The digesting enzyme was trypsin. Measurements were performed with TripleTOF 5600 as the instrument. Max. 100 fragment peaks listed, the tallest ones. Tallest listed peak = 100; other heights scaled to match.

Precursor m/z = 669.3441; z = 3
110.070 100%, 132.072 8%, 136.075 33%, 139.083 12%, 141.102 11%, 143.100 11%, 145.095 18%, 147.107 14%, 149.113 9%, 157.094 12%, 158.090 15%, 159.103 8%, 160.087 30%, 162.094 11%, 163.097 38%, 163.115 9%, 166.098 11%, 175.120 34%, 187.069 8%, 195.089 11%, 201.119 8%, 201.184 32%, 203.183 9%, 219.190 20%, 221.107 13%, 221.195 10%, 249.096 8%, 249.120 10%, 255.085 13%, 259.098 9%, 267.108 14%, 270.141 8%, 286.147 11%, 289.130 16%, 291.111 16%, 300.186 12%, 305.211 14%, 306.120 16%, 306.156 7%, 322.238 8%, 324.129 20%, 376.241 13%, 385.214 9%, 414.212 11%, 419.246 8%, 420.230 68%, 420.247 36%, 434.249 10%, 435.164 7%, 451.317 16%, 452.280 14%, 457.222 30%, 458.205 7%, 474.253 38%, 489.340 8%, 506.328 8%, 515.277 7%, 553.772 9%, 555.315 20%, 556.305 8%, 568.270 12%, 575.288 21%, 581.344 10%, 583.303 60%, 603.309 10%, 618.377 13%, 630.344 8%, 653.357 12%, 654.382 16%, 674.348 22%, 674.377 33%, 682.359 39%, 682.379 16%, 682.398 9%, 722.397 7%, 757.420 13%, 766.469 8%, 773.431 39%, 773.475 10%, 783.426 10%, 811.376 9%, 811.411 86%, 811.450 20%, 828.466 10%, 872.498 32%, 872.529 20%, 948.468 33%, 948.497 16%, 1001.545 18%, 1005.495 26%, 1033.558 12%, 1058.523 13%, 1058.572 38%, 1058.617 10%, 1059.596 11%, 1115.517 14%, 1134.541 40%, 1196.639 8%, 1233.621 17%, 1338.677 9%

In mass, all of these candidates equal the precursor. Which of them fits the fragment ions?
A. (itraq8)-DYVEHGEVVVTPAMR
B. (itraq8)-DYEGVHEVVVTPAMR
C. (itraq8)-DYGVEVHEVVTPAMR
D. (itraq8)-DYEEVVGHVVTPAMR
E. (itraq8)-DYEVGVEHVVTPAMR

A
The b and y ions that match come to 17 for A, 13 for B, 9 for C, 9 for D and 10 for E.

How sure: 0.99
Matched peaks:
| m/z | ion |
|---|---|
| 110.070 | imm. H |
| 136.075 | imm. Y |
| 158.090 | y1-NH3 |
| 175.120 | y1 |
| 195.089 | HG internal |
| 249.096 | EH-H2O internal |
| 267.108 | EH internal |
| 289.130 | y2-NH3 |
| 305.211 | whole tag |
| 306.120 | EHG-H2O internal |
| 306.156 | y2 |
| 324.129 | EHG internal |
| 420.247 | b1 |
| 457.222 | y4-NH3 |
| 474.253 | y4 |
| 555.315 | a2 |
| 575.288 | y5 |
| 583.303 | b2 |
| 654.382 | a3 |
| 674.377 | y6 |
| 682.379 | b3 |
| 773.431 | y7 |
| 811.411 | b4 |
| 872.498 | y8 |
| 948.468 | b5 |
| 1001.545 | y9 |
| 1005.495 | b6 |
| 1058.572 | y10 |
| 1134.541 | b7 |
| 1233.621 | b8 |